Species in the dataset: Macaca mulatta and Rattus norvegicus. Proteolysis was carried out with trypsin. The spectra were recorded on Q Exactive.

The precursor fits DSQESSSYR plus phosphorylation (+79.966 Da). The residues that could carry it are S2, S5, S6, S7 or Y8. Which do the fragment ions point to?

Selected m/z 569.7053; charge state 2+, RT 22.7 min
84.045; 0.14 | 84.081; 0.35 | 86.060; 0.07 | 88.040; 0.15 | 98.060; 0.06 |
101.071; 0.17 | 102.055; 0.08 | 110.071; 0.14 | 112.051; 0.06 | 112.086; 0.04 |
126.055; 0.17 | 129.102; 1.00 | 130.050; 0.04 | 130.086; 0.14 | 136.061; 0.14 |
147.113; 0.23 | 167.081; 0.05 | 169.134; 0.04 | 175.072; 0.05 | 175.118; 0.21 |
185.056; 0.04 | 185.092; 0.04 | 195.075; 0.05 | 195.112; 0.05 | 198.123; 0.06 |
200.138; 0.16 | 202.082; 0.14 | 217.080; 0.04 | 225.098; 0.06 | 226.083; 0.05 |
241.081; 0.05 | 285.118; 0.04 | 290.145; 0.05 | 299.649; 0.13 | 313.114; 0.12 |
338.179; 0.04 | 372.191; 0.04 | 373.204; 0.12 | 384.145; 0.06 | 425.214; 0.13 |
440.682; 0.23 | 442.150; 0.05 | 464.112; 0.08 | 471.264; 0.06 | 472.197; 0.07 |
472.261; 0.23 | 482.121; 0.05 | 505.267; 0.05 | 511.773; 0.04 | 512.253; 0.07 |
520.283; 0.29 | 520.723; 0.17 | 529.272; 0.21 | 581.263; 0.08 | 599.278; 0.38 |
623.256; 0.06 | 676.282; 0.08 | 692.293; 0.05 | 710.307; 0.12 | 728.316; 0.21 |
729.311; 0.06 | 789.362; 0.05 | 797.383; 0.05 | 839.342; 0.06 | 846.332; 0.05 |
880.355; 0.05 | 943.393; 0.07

The site turns out to be S2: DS[+79.9663]QESSSYR. Placement on S2 fits y5 at 599.278 and y6 at 728.316; placement on S5 does not. The ions y4 at 512.253, y5 at 599.278 and y6 at 728.316 fit S2 and not S6. A fit to y3 at 425.214, y5 at 599.278 and y6 at 728.316 is obtained with S2 and not with S7.

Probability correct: 0.99
Peak identities: E-H2O immonium 84.045, a1 88.040, Q immonium 101.071, E immonium 102.055, R-NH3 immonium 112.086, y1 175.118, b2-H3PO4 185.056, b3-H3PO4 313.114, y2 338.179, y3 425.214, b4-H3PO4 442.150, y4 512.253, prec-H3PO4 2+ 520.723, y5-H2O 581.263, y5 599.278, y6-H2O 710.307, y6 728.316, y7-NH3 839.342